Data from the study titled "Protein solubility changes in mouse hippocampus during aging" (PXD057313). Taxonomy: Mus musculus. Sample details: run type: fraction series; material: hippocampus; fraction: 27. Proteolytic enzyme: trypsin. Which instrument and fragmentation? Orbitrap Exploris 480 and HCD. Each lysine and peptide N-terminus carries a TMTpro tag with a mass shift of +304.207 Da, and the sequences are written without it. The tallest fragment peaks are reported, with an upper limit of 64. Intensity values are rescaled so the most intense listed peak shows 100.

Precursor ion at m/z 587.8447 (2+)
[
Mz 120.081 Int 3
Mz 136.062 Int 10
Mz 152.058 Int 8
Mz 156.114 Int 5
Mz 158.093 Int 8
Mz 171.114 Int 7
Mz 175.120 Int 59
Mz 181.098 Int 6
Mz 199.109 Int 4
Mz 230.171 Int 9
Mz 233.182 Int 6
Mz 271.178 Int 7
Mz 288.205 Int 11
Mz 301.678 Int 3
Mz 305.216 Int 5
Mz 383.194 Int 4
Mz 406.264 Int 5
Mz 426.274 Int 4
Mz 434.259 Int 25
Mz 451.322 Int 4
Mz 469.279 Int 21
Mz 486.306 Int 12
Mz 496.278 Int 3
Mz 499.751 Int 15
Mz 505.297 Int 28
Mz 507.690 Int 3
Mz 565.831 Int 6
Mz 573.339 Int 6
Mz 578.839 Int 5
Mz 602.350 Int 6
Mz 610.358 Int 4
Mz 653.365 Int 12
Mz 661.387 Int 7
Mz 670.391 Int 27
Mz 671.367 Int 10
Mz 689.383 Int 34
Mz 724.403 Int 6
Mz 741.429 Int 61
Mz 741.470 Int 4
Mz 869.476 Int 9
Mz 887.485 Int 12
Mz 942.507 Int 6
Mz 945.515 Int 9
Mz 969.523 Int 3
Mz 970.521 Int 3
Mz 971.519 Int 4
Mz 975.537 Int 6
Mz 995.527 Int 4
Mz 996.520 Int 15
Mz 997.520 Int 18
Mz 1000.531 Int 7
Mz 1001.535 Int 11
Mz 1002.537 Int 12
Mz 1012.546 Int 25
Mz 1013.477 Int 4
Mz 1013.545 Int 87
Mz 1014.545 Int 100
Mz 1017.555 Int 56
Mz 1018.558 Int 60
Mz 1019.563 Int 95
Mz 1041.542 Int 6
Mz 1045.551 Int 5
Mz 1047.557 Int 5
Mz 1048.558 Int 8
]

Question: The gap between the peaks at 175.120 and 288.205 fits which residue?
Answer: The residue matching the gap of 113.085 is leucine or isoleucine (L/I), residue mass 113.084.

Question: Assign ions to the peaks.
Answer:
175.120	y(1)+
288.205	y(2)+
486.306	y(4)+
573.339	y(5)+
670.391	y(6)+
741.429	y(7)+
434.259	b(1)+
505.297	b(2)+
602.350	b(3)+
689.383	b(4)+
887.485	b(6)+
158.093	y(1)-NH3+
271.178	y(2)-NH3+
469.279	y(4)-NH3+
653.365	y(6)-NH3+
724.403	y(7)-NH3+
671.367	b(4)-H2O+
869.476	b(6)-H2O+
406.264	a(1)+
661.387	a(4)+
578.839	precursor-H2O++
383.194	internal PSPT
496.278	internal PSPTL
305.216	intact tag

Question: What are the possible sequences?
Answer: EAPSPTLR (99%)

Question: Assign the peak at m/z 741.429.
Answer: m/z 741.429 = y(7)+; the last 7 residues (APSPTLR), charge 1+.

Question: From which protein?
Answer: Adenomatous polyposis coli protein (Apc, Q61315), residues 2446 to 2453.

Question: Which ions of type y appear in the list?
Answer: y1, y2, y4, y5, y6 and y7.